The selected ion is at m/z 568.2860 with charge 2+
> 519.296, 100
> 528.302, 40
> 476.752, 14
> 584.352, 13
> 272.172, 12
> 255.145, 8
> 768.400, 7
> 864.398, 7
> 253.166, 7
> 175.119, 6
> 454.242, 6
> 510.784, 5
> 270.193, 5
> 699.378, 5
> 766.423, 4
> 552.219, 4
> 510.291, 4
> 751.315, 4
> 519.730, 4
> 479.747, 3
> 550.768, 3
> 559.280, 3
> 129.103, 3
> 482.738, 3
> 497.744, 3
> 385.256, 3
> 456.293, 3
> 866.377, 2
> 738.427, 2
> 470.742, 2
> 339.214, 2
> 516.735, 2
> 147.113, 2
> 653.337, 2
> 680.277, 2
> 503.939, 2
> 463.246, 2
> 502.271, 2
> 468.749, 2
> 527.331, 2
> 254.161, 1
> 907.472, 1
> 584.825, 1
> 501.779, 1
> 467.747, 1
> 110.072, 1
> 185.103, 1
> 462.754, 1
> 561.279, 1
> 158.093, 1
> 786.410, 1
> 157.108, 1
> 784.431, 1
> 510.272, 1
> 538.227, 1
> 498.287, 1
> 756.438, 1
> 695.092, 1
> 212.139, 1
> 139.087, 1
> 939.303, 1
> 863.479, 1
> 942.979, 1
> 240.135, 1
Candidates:
1. LRS(ph)DGAAIPR 99%
Molecular formula: C44H79N16O17P
Calculated mass: 1134.5547 Da
Share of listed intensity explained: 64%
Cleavages seen: 8 of 9
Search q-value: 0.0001
Measured neutral mass: 1134.557 Da
Annotation: 175.12 y1+, 272.17 y2+, 385.26 y3+, 456.29 y4+, 527.33 y5+, 584.35 y6+, 699.38 y7+, 866.38 y8+, 270.19 b2+, 552.22 b4+, 680.28 b6+, 751.32 b7+, 864.40 b8+, 157.11 y1-H2O+, 158.09 y1-NH3+, 254.16 y2-H2O+, 255.15 y2-NH3+, 768.40 y8-H3PO4+, 462.75 y9-H3PO4++, 253.17 b2-NH3+, 339.21 b3-H3PO4+, 454.24 b4-H3PO4+, 653.34 b7-H3PO4+, 766.42 b8-H3PO4+, 863.48 b9-H3PO4+, 519.30 precursor-H3PO4++, 559.28 precursor-H2O++

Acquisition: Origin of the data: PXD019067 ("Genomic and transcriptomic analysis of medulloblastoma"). Derived from Mus musculus. The sample was digested using trypsin. Data were collected on LTQ Orbitrap Elite.